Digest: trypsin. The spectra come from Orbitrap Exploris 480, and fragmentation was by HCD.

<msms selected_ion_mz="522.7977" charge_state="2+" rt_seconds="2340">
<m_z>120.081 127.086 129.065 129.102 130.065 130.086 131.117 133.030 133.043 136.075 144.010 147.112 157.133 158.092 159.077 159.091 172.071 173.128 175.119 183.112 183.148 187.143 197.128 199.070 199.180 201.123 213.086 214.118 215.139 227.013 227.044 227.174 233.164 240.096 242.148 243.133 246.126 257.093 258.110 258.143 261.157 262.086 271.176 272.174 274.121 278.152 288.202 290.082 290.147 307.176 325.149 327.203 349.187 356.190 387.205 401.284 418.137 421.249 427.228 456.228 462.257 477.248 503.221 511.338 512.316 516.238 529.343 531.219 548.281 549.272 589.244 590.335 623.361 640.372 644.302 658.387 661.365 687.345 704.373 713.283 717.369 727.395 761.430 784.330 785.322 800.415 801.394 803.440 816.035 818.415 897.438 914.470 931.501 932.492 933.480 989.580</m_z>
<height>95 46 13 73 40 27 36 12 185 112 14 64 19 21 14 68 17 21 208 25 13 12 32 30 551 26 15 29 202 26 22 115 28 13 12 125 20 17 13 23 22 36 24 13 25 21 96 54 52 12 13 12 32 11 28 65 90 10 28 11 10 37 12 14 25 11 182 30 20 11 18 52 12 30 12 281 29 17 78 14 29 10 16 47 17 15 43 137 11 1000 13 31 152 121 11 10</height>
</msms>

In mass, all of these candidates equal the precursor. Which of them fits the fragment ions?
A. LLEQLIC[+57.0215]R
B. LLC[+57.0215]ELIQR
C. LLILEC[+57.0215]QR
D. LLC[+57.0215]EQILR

Candidate D. Matched b and y ions by option: 4 for A, 7 for B, 4 for C and 10 for D.

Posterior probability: 99%
Marked peaks: y1 (175.119) | y2 (288.202) | y3 (401.284) | y4 (529.343) | y5 (658.387) | y6 (818.415) | y7 (931.501) | b2 (227.174) | b3 (387.205) | b5 (644.302) | y1-NH3 (158.092) | y2-NH3 (271.176) | y4-NH3 (512.316) | y5-H2O (640.372) | y6-NH3 (801.394) | y7-NH3 (914.470) | a2 (199.180) | internal-EQ-H2O (240.096) | internal-QI (242.148) | internal-LC[+57.0215]-CO (246.126) | internal-EQ (258.110) | internal-C[+57.0215]E-CO (262.086) | internal-LC[+57.0215] (274.121) | internal-C[+57.0215]E (290.082) | internal-C[+57.0215]EQ (418.137) | internal-LC[+57.0215]EQ (531.219) | imm. C(cam) (133.043)